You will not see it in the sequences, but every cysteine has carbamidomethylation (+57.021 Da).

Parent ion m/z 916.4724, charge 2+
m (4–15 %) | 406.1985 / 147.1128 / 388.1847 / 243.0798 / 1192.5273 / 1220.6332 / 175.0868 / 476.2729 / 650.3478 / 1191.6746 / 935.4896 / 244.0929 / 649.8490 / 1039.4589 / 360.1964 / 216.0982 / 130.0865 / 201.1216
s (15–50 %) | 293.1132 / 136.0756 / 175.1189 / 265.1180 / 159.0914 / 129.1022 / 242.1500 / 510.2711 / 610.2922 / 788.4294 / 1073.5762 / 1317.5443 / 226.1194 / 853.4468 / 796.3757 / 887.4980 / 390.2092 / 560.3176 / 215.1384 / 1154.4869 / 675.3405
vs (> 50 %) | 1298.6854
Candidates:
1. EYLQPQWVLDSLNAR: 0.99
Mods: none | Elemental formula: C83H126N22O25 | Calculated mass: 1830.9264 Da | Mass error: +2.1 ppm | Explained intensity: 59% | Bond coverage: 10 of 14 | From protein: Pescadillo homolog (Esi_0088_0044, D7G8B4) | Stretches of unproven order: E1-Y2, P5-Q6, S11-L12, N13-A14
Interpreted peaks:
175.1189,y1
360.1964,y3
560.3176,y5
675.3405,y6
788.4294,y7
887.4980,y8
1073.5762,y9
1298.6854,y11
649.8490,y11^2+
293.1132,b2
406.1985,b3
388.1847,b3-H2O
265.1180,a2
226.1194,internal QP
242.1500,internal LQ
136.0756,Y immonium
159.0914,W immonium
650.3478,y11^2+ M+1

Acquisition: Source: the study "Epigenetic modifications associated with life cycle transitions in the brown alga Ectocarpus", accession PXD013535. Species: Ectocarpus siliculosus. Recorded for this sample: strain: Ec32; material: histones from isolated nuclei; extract: acid-extracted histones, SDS-PAGE gel band, protease digest. The protease here was trypsin. Fragmentation was carried out by HCD, with Q Exactive HF-X as the instrument.